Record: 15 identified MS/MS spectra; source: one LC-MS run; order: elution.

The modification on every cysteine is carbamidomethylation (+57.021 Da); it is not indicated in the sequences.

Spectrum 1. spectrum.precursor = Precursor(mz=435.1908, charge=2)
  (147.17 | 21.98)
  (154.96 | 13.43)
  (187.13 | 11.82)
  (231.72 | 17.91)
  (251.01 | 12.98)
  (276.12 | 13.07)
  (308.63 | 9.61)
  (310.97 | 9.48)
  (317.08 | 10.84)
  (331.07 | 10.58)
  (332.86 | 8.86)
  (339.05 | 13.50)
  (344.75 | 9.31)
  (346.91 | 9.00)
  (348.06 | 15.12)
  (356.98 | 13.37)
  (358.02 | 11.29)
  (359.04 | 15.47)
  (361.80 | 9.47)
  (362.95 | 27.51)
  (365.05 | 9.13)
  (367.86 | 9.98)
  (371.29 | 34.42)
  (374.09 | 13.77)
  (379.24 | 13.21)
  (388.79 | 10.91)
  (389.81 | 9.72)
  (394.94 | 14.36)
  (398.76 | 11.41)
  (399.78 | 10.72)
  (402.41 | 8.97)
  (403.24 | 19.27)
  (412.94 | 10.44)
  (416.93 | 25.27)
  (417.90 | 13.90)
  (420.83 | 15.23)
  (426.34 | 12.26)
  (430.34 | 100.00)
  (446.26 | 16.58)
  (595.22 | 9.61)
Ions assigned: 147.17 y1, 276.12 y2, 446.26 y4, 361.80 y6(2+), 371.29 y3-18, 426.34 prec-18(2+)
Top hit: M[Oxidation]M[Oxidation]EGIEK (0.90)
PTMs: oxidation on M1 and oxidation on M2
Chemical formula: C34H60N8O14S2
Calculated monoisotopic mass: 868.3670 Da
Error: +0.0 ppm
Backbone bonds with an ion: 4 of 6
Protein match: Arginine deiminase (arcA, D6GTZ4)

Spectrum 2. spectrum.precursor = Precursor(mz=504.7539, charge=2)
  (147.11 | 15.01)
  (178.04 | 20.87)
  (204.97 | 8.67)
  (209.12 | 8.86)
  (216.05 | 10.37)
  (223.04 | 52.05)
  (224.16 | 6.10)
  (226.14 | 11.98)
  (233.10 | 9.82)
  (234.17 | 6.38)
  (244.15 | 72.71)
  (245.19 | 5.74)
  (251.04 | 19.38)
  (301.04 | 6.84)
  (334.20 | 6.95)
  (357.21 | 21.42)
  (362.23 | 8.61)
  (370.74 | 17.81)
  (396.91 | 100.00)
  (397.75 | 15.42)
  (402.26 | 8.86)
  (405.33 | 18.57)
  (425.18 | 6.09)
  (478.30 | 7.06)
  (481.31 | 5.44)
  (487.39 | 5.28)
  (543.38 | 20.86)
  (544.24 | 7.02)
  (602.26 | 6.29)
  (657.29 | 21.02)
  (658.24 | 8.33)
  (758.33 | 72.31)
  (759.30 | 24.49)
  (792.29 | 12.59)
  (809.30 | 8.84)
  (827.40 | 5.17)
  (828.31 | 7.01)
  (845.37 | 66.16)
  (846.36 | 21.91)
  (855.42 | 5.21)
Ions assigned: 147.11 y1, 244.15 y2, 357.21 y3, 543.38 y5, 657.29 y6, 758.33 y7, 845.37 y8, 251.04 b2, 226.14 y2-18, 370.74 y7-18(2+), 827.40 y8-18, 828.31 y8-17, 233.10 b2-18, 334.20 b3-18, 223.04 a2, 544.24 y5 iso1, 658.24 y6 iso1, 759.30 y7 iso1, 846.36 y8 iso1
Top hit: YSTNGELPK (0.99)
PTMs: none
Chemical formula: C44H69N11O16
Calculated monoisotopic mass: 1007.4924 Da
Error: +0.9 ppm
Backbone bonds with an ion: 7 of 8
Protein match: Copper amine oxidase-like N-terminal domain-containing protein (HMPREF0389_01643, D6GU53)

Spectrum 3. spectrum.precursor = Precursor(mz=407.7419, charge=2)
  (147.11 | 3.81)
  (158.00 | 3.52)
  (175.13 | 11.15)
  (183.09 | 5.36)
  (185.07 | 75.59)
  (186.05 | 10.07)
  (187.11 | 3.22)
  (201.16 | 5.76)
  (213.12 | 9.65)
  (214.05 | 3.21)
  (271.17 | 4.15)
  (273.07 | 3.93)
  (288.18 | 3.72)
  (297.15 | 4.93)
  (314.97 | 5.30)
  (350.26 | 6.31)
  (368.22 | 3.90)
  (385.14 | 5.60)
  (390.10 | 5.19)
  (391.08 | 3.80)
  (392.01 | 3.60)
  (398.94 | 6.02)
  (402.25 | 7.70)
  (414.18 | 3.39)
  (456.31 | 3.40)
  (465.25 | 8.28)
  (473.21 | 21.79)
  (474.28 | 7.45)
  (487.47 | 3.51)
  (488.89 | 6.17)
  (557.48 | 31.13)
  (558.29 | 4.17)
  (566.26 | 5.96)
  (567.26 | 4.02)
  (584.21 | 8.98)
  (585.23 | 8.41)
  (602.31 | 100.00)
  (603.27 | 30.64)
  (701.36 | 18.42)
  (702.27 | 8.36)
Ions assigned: 175.13 y1, 288.18 y2, 402.25 y3, 473.21 y4, 602.31 y5, 701.36 y6, 213.12 b2, 158.00 y1-17, 271.17 y2-17, 456.31 y4-17, 584.21 y5-18, 185.07 a2, 474.28 y4 iso1, 603.27 y5 iso1, 702.27 y6 iso1
Top hit: LVEANLR (0.99)
PTMs: none
Chemical formula: C35H63N11O11
Calculated monoisotopic mass: 813.4709 Da
Error: -2.0 ppm
Backbone bonds with an ion: 6 of 6
Protein match: RNA polymerase sigma factor SigA (sigA, D6GS17)

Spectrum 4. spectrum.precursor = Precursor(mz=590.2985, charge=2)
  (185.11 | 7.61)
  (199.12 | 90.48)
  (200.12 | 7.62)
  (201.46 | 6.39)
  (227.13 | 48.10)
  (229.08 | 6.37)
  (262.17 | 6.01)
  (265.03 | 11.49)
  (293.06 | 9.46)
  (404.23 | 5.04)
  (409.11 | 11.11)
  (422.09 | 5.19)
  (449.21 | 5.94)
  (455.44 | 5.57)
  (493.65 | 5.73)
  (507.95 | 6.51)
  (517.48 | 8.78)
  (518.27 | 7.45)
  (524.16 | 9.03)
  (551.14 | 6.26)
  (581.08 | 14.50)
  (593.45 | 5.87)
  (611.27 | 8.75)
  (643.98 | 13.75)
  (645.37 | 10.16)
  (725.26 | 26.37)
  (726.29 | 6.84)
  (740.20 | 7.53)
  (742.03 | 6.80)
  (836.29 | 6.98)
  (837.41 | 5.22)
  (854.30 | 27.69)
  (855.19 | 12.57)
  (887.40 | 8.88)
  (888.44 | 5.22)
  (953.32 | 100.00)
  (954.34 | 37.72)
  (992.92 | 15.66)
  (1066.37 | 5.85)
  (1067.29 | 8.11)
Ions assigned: 262.17 y2, 409.11 y3, 524.16 y4, 611.27 y5, 725.26 y6, 854.30 y7, 953.32 y8, 1066.37 y9, 227.13 b2, 455.44 b4, 836.29 y7-18, 551.14 b5-18, 199.12 a2, 581.08 prec-18(2+), 726.29 y6 iso1, 855.19 y7 iso1, 954.34 y8 iso1
Top hit: IIVENSDFDK (0.99)
PTMs: none
Chemical formula: C52H82N12O19
Calculated monoisotopic mass: 1178.5819 Da
Error: +0.4 ppm
Backbone bonds with an ion: 8 of 9
Protein match: Acetylornithine aminotransferase (argD, D6GTY0)

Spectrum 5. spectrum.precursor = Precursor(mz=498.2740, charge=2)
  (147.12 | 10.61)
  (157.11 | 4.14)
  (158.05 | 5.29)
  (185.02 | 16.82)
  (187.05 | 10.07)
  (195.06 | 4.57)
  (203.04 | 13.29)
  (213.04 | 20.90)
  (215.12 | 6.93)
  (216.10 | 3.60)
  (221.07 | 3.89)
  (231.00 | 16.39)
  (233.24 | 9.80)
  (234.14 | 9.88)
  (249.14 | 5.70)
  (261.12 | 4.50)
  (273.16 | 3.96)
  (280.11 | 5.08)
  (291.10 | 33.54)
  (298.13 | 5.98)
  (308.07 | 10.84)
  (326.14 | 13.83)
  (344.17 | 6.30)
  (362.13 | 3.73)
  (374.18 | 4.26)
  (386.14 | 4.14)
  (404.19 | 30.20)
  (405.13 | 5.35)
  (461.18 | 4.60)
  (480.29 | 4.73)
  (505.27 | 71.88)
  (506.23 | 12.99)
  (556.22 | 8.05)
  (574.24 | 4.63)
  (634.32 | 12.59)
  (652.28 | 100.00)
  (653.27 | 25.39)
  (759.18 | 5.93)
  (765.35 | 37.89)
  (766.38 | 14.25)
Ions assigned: 147.12 y1, 234.14 y2, 291.10 y3, 404.19 y4, 505.27 y5, 652.28 y6, 765.35 y7, 231.00 b2, 344.17 b3, 273.16 y3-18, 386.14 y4-18, 634.32 y6-18, 374.18 y7-18(2+), 213.04 b2-18, 326.14 b3-18, 574.24 b5-18, 203.04 a2, 405.13 y4 iso1, 506.23 y5 iso1, 653.27 y6 iso1, 766.38 y7 iso1
Top hit: ETIFTLGSK (0.99)
PTMs: none
Chemical formula: C45H74N10O15
Calculated monoisotopic mass: 994.5335 Da
Error: -0.1 ppm
Backbone bonds with an ion: 7 of 8
Protein match: Copper amine oxidase domain protein (HMPREF0389_01546, D6GTV7)

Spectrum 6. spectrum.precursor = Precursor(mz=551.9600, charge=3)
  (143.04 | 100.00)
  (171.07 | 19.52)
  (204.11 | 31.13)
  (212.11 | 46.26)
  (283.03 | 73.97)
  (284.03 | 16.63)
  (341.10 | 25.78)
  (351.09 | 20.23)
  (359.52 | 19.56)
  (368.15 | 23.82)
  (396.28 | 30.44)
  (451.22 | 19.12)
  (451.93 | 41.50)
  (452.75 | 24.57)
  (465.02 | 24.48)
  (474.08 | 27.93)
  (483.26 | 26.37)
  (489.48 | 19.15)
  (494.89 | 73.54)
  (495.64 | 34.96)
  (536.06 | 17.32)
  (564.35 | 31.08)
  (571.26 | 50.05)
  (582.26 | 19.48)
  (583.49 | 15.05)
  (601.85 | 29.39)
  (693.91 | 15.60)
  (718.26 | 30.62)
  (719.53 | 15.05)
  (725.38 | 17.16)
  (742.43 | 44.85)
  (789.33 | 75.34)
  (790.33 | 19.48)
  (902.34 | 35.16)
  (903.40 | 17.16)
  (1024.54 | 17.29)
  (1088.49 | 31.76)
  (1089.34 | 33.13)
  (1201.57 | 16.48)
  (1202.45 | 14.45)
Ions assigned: 204.11 y2, 341.10 y3, 571.26 y5, 718.26 y6, 359.52 y6(2+), 789.33 y7, 902.34 y8, 451.93 y8(2+), 1088.49 y10, 1201.57 y11, 693.91 y13(2+), 742.43 y14(2+), 495.64 y14(3+), 171.07 b2, 143.04 a2, 368.15 b8-18(2+) or b8-17(2+), 790.33 y7 iso1, 903.40 y8 iso1, 1202.45 y11 iso1
Top hit: GLPNAISVIAM[Oxidation]TEHGK (0.99)
PTMs: oxidation on M11
Chemical formula: C71H120N20O23S
Calculated monoisotopic mass: 1652.8556 Da
Error: +1.6 ppm
Backbone bonds with an ion: 10 of 15
Protein match: Fructose-1,6-bisphosphatase (glpX, D6GTZ3)

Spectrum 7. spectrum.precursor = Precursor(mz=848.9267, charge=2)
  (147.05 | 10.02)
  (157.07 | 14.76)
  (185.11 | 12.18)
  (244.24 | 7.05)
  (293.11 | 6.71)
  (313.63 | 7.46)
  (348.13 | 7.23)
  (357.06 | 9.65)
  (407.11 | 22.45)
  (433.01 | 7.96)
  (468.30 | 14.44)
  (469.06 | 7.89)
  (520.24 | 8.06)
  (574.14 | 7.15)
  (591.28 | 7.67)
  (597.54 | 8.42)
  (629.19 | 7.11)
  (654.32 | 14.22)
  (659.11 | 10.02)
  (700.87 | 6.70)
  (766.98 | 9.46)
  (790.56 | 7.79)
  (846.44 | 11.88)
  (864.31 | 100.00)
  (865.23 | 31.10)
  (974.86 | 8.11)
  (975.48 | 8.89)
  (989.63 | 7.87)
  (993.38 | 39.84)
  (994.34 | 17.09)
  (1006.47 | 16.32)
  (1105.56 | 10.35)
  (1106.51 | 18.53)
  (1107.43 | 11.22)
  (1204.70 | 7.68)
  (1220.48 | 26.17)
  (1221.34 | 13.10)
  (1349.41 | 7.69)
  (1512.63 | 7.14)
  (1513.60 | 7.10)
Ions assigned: 147.05 y1, 468.30 y4, 654.32 y6, 864.31 y8, 433.01 y8(2+), 993.38 y9, 1106.51 y10, 1220.48 y11, 1349.41 y12, 1512.63 y13, 185.11 b2, 348.13 b3, 591.28 b5, 846.44 y8-18, 975.48 y9-18, 574.14 b5-17, 157.07 a2, 865.23 y8 iso1, 994.34 y9 iso1, 1107.43 y10 iso1, 1221.34 y11 iso1, 1513.60 y13 iso1
Top hit: AIYENLEPLGESYAK (0.99)
PTMs: none
Chemical formula: C77H117N17O26
Calculated monoisotopic mass: 1695.8356 Da
Error: +1.9 ppm
Backbone bonds with an ion: 9 of 14
Protein match: TRAP transporter solute receptor, TAXI family (HMPREF0389_00704, D6GPT1)

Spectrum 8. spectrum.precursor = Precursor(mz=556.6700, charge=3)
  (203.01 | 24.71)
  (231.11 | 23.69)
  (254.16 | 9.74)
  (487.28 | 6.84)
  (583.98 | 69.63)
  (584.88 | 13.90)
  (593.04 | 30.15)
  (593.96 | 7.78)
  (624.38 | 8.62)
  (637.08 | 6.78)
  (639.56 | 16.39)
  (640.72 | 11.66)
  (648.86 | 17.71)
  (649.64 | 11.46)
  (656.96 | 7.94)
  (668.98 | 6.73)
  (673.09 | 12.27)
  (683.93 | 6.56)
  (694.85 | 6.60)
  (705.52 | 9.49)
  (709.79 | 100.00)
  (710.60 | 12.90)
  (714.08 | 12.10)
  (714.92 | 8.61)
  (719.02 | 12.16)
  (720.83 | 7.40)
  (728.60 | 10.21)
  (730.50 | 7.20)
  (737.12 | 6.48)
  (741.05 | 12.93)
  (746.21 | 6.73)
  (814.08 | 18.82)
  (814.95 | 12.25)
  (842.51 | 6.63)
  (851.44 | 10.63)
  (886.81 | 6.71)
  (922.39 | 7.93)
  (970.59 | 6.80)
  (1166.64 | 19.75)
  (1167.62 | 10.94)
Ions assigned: 487.28 y4, 728.60 y6, 970.59 y8, 1166.64 y10, 583.98 y10(2+), 683.93 y12(2+), 231.11 b2, 922.39 b9-18, 203.01 a2, 1167.62 y10 iso1
Top hit: TEASIPVELQLIVKK (0.99)
PTMs: none
Chemical formula: C76H134N18O23
Calculated monoisotopic mass: 1666.9869 Da
Error: +0.7 ppm
Backbone bonds with an ion: 6 of 14
Protein match: Sugar-binding domain protein (HMPREF0389_00295, D6GRT9)

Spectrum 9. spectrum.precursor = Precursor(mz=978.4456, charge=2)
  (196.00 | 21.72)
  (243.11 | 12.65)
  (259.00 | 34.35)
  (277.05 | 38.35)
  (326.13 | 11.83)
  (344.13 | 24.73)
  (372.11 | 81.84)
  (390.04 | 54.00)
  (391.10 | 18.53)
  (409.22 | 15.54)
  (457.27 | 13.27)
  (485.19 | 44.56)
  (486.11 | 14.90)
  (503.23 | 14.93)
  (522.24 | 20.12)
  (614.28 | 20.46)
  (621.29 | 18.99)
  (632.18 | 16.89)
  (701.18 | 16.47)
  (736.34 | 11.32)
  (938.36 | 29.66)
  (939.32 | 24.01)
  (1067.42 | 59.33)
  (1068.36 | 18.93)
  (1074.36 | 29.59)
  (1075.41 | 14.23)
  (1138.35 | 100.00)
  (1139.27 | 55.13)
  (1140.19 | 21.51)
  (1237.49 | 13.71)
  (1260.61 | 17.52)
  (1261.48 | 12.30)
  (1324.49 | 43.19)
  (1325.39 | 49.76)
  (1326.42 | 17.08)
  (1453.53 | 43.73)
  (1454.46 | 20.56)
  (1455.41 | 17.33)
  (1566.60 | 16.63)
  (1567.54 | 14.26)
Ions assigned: 409.22 y3, 522.24 y4, 621.29 y5, 736.34 y6, 938.36 y8, 1067.42 y9, 1138.35 y10, 1237.49 y11, 1324.49 y12, 1453.53 y13, 1566.60 y14, 277.05 b2, 390.04 b3, 503.23 b4, 632.18 b5, 259.00 b2-18, 372.11 b3-18, 485.19 b4-18, 614.28 b5-18, 701.18 b6-18, 486.11 b4-18 iso1, 1068.36 y9 iso1, 1139.27 y10 iso1, 1454.46 y13 iso1, 1567.54 y14 iso1
Top hit: EM[Oxidation]LLESVAESDDVLM[Oxidation]DK (0.99)
PTMs: oxidation on M2 and oxidation on M15
Chemical formula: C80H134N18O34S2
Calculated monoisotopic mass: 1954.8751 Da
Error: +0.8 ppm
Backbone bonds with an ion: 12 of 16
Protein match: Translation elongation factor G (HMPREF0389_01086, D6GQW0)

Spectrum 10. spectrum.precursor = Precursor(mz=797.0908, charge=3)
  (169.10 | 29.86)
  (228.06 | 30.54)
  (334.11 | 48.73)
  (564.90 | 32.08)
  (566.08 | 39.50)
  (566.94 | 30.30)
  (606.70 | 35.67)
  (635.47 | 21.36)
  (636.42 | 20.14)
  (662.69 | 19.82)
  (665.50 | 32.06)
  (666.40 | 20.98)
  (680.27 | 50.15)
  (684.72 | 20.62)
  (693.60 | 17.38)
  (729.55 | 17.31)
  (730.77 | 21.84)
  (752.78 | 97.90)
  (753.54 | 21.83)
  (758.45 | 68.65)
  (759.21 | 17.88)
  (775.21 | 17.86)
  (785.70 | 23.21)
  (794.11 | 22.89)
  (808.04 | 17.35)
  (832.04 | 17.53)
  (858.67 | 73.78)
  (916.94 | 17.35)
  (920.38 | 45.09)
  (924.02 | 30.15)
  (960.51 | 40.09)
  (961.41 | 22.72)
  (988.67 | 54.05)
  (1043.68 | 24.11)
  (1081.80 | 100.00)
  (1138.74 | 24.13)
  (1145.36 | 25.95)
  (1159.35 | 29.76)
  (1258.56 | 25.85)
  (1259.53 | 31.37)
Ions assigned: 693.60 y7, 960.51 y10, 1145.36 y12, 680.27 y14(2+), 758.45 y16(2+), 858.67 y18(2+), 924.02 y19(2+), 988.67 y20(2+), 1081.80 y22(2+), 1138.74 y23(2+), 228.06 b2, 961.41 y10 iso1
Top hit: LNGEEMSIGVITGKPVAFGGSLGR (0.90)
PTMs: none
Chemical formula: C104H173N29O33S
Calculated monoisotopic mass: 2388.2471 Da
Error: +1.4 ppm
Backbone bonds with an ion: 10 of 23
Protein match: Glutamate dehydrogenase (gluD, D6GU59)

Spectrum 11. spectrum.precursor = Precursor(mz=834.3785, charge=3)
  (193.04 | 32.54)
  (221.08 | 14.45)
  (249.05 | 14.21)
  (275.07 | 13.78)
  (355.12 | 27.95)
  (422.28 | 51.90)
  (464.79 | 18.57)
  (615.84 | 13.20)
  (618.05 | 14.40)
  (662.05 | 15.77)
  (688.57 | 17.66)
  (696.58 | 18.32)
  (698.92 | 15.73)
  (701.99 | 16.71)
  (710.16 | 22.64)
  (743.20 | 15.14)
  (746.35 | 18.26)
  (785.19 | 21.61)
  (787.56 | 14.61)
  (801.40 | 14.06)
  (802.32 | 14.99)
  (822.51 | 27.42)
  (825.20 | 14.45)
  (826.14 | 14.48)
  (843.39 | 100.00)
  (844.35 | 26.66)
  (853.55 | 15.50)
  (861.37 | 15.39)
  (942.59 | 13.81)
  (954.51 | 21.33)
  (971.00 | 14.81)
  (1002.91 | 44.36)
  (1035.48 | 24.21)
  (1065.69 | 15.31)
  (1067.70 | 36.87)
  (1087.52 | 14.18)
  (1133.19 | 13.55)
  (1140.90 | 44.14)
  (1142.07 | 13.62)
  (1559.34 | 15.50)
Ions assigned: 275.07 y2, 746.35 y6, 843.39 y7, 422.28 y7(2+), 942.59 y8, 1002.91 y16(2+), 1067.70 y17(2+), 1140.90 y18(2+), 221.08 b2, 249.05 b4(2+), 1559.34 b12, 193.04 a2, 844.35 y7 iso1
Top hit: GYFEM[Oxidation]ELDHYEEVPEQLTQK (0.90)
PTMs: oxidation on M5
Chemical formula: C111H161N25O39S
Calculated monoisotopic mass: 2500.1104 Da
Error: +1.3 ppm
Backbone bonds with an ion: 7 of 19
Protein match: Translation elongation factor G (HMPREF0389_01086, D6GQW0)

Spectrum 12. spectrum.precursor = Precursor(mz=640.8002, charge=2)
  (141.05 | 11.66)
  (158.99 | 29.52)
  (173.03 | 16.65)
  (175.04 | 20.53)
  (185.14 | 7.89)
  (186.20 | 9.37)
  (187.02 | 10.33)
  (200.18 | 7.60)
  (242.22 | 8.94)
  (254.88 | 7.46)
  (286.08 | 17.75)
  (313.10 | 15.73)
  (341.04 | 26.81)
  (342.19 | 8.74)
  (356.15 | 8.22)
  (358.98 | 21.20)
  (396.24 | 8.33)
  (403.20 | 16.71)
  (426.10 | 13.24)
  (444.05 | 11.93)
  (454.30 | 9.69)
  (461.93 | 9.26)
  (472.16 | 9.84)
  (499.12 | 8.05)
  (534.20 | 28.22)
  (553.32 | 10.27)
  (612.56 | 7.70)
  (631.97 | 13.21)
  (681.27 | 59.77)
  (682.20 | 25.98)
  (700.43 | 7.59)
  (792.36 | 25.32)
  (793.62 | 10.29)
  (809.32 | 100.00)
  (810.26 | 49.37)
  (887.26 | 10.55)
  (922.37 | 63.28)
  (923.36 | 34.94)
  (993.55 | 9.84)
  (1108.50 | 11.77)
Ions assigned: 175.04 y1, 403.20 y3, 534.20 y4, 681.27 y5, 809.32 y6, 922.37 y7, 461.93 y7(2+), 993.55 y8, 1108.50 y9, 612.56 y10(2+), 173.03 b2, 358.98 b4, 472.16 b5, 792.36 y6-17, 396.24 y6-18(2+), 341.04 b4-18, 631.97 prec-18(2+), 682.20 y5 iso1, 810.26 y6 iso1, 923.36 y7 iso1
Top hit: GDDAIQFMLDR (0.99)
PTMs: none
Chemical formula: C54H85N15O19S
Calculated monoisotopic mass: 1279.5867 Da
Error: -0.7 ppm
Backbone bonds with an ion: 9 of 10
Protein match: Copper amine oxidase domain protein (HMPREF0389_01546, D6GTV7)

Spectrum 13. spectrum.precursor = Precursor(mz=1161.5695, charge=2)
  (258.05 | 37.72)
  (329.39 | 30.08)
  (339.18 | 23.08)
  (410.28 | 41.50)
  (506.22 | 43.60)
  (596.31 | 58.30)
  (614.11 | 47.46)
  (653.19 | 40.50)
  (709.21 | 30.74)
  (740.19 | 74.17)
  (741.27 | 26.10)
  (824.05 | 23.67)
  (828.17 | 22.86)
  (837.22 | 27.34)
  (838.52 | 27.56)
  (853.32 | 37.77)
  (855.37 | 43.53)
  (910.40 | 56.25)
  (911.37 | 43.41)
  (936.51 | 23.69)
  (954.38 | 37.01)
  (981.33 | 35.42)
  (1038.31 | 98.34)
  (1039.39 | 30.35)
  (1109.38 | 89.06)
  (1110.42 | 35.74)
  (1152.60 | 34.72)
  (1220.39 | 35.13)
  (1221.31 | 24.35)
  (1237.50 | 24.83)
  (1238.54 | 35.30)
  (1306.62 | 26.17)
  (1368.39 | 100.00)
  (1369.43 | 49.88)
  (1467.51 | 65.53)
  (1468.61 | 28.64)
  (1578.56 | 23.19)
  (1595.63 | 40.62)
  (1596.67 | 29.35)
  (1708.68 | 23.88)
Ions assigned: 506.22 y4, 653.19 y5, 740.19 y6, 853.32 y7, 910.40 y8, 981.33 y9, 1038.31 y10, 1109.38 y11, 1237.50 y12, 1368.39 y13, 1467.51 y14, 1595.63 y15, 1708.68 y16, 258.05 b3, 614.11 b7, 855.37 b9, 954.38 b10, 1578.56 y15-17, 339.18 b4-18, 709.21 b8-18, 837.22 b9-18, 936.51 b10-18, 1152.60 prec-18(2+), 741.27 y6 iso1, 1039.39 y10 iso1, 1110.42 y11 iso1, 1369.43 y13 iso1, 1468.61 y14 iso1, 1596.67 y15 iso1
Top hit: LGSVAGEIQVMQAGAGLSFDEDK (0.99)
PTMs: none
Chemical formula: C99H160N26O36S
Calculated monoisotopic mass: 2321.1209 Da
Error: +1.5 ppm
Backbone bonds with an ion: 14 of 22
Protein match: Arginine biosynthesis bifunctional protein ArgJ (argJ, D6GTX8)

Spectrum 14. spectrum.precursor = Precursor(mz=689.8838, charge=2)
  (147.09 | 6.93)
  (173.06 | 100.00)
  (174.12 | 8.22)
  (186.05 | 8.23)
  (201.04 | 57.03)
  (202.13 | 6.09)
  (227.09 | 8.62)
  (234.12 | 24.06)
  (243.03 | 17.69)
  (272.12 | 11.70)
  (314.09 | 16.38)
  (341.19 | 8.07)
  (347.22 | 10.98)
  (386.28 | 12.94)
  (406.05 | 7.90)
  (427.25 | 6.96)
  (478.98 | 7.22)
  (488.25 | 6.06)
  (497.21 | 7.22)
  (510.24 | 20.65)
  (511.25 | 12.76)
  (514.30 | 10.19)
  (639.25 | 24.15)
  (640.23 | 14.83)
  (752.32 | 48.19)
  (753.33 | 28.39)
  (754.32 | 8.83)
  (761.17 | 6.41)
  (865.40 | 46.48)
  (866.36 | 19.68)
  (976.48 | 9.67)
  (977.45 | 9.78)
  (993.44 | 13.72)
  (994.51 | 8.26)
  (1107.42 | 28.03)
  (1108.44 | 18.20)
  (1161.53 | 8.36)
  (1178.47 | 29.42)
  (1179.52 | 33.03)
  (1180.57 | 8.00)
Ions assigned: 147.09 y1, 234.12 y2, 347.22 y3, 510.24 y4, 639.25 y5, 752.32 y6, 865.40 y7, 993.44 y8, 1107.42 y9, 1178.47 y10, 201.04 b2, 272.12 b3, 386.28 b4, 514.30 b5, 976.48 y8-17, 488.25 y8-18(2+), 1161.53 y10-17, 173.06 a2, 753.33 y6 iso1, 866.36 y7 iso1, 994.51 y8 iso1, 1108.44 y9 iso1
Top hit: SLANQIIEYLSK (0.99)
PTMs: none
Chemical formula: C62H103N15O20
Calculated monoisotopic mass: 1377.7504 Da
Error: +1.9 ppm
Backbone bonds with an ion: 10 of 11
Protein match: 2-oxoglutarate reductase (pdxB, D6GSV7)

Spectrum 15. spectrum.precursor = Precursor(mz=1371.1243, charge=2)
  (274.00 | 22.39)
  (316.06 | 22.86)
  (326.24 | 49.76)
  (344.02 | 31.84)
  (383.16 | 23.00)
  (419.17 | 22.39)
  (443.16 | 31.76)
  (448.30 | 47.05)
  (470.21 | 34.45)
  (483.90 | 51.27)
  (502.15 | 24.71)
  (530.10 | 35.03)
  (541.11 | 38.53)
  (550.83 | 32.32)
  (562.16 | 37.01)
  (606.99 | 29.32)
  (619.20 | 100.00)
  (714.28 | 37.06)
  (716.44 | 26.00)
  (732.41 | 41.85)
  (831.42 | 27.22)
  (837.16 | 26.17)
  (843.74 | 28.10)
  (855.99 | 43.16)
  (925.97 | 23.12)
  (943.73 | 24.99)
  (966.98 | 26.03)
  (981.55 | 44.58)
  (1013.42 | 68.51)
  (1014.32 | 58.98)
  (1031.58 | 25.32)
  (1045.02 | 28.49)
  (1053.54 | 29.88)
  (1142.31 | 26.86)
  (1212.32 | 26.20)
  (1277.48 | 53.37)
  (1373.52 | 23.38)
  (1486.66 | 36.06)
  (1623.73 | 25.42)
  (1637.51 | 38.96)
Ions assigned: 448.30 y4, 562.16 y5, 619.20 y6, 732.41 y7, 1013.42 y18(2+), 344.02 b3, 443.16 b4, 530.10 b5, 714.28 y7-18, 316.06 a3, 502.15 a5
Top hit: EDVVSADPEGWALNM[Oxidation]DTYIGNGPFK (0.90)
PTMs: oxidation on M15
Chemical formula: C121H177N29O42S
Calculated monoisotopic mass: 2740.2327 Da
Error: +0.5 ppm
Backbone bonds with an ion: 8 of 24
Protein match: ABC transporter, substrate-binding protein, family 5 (HMPREF0389_00804, D6GQ29)

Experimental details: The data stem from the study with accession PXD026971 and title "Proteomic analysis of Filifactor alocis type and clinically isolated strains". The sample is from Filifactor alocis. Sample conditions: material: cells; medium: fastidious anaerobe agar; time: 3 days; extract: tryptic digest (PreOmics iST). Protein digestion was performed with trypsin. The instrument in this experiment was Orbitrap Fusion; ions were fragmented by HCD. MS2 resolution: low (0.5 m/z tolerance).